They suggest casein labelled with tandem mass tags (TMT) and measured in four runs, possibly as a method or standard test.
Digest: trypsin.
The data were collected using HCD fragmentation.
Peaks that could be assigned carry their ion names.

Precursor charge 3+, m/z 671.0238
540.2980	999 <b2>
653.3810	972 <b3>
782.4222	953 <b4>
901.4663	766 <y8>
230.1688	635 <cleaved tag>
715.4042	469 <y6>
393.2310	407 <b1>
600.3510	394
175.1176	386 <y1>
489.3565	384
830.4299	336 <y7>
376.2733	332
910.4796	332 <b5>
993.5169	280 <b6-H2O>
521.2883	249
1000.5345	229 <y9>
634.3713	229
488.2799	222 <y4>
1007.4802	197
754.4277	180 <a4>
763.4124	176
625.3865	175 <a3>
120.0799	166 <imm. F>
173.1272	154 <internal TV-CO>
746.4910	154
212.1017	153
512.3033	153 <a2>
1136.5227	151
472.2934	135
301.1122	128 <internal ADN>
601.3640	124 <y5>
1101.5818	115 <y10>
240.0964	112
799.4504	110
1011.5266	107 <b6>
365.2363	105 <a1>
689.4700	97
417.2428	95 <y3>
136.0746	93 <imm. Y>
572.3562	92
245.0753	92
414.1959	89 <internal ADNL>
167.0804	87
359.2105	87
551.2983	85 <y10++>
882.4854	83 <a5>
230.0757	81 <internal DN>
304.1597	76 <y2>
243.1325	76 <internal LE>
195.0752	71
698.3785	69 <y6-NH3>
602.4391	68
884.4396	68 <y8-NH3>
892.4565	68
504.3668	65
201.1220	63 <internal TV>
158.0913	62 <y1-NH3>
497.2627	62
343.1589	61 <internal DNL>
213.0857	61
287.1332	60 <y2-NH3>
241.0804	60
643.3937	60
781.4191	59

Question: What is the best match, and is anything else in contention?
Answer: (+229.16)-YFLEQTVADNLALER [99%]

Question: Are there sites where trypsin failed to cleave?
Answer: There are none.